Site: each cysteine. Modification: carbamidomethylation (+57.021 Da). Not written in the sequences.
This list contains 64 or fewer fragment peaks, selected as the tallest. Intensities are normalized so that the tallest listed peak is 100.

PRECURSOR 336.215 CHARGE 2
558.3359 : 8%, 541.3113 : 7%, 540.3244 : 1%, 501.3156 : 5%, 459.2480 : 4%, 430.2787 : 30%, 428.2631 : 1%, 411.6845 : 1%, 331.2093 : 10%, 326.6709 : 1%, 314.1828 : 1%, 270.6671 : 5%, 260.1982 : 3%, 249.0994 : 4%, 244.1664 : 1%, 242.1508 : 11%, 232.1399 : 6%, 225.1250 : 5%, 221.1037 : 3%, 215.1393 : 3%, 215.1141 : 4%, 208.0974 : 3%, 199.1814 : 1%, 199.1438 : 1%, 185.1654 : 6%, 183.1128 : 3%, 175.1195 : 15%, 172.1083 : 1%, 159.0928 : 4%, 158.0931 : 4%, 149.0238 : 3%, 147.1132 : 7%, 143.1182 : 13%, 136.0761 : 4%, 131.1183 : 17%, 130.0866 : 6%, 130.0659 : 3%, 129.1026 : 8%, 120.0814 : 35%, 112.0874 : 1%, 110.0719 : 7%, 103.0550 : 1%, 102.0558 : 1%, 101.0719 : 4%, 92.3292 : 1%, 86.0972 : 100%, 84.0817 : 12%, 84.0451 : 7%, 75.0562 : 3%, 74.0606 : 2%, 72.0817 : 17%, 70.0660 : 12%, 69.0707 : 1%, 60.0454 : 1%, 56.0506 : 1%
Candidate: GLAGVVR
Chance of being right: 0.20
Other contenders: LGAGVVR - 0.10
The peaks leave doubt about the order of one residue pair.
Measured neutral mass: 670.415 Da
Assigned peaks (top candidate): 72.0817 imm(V) | 86.0972 imm(L/I) | 112.0874 imm(R-NH3) | 143.1182 a2 | 158.0931 y1-NH3 | 175.1195 y1 | 199.1438 int. VV | 242.1508 b3 | 430.2787 y4 | 501.3156 y5

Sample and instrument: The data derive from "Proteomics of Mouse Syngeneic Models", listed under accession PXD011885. Species sampled: Mus musculus. Lysis in 100 mM sodium carbonate; 20,000 g pellet as membrane fraction solubilised in RIPA; FASP digestion with trypsin/LysC; nano-LC C18 EASY-Spray column on Q Exactive, label-free (LFQ). Sample conditions: strain: F9; tumor type: teratocarcinoma; extract: membrane-enriched fraction. Enzyme: trypsin. The fragmentation method was HCD, and the measurements were made on Q Exactive.